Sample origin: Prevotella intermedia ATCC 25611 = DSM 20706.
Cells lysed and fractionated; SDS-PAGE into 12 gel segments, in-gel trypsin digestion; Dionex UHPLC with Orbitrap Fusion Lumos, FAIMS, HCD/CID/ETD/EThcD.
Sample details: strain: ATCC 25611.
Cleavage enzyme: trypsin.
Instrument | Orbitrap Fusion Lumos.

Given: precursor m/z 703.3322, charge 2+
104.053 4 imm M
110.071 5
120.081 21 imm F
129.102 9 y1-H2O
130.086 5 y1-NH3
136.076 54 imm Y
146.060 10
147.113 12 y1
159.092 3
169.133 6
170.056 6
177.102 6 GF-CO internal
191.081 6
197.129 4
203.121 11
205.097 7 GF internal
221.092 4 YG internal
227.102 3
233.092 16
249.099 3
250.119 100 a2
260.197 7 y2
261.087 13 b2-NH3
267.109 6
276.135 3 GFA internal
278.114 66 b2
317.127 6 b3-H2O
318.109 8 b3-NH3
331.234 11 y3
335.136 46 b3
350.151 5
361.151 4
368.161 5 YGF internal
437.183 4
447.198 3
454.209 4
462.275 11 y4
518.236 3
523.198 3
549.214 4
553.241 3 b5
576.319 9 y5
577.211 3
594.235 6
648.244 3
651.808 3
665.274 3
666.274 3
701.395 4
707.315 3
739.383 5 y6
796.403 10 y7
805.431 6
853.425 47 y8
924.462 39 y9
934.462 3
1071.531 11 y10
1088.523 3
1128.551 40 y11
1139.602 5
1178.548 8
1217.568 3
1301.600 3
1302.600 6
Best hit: NYGFAGGYNMALK
ID confidence: firm
Modifications: none
Error: +0.2 ppm